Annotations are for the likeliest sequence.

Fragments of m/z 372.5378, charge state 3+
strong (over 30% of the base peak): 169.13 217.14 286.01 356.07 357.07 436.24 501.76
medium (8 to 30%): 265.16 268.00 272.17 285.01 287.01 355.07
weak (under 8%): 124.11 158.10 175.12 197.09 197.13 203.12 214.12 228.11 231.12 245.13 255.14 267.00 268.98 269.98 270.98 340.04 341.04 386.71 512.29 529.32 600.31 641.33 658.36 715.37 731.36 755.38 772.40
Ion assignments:
175.12  y1 +R
272.17  y2 +P
529.32  y4 +TR
265.16  y4++
658.36  y5 +E
772.40  y6 +N
386.71  y6++
436.24  y7++ +V
501.76  y8++ +M
245.13  b2 +LM
255.14  y2-NH3
512.29  y4-NH3
641.33  y5-NH3
755.38  y6-NH3
217.14  a2
Peptide matches:
- LMVNETRPR: firm, 99%
Elemental formula: C46H82N16O14S
Theoretical neutral mass: 1114.5917 Da
Precursor error: -0.1 ppm
Intensity explained: 33%
Backbone bonds with an ion: 7 of 8
Protein match: Diphthine methyltransferase (DPH7, Q9BTV6)
Location: 176-184
Observed mass: 1114.592 Da
Residues whose order the peaks leave open: T6-R7

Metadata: The material is from Homo sapiens. Fragmentation | HCD.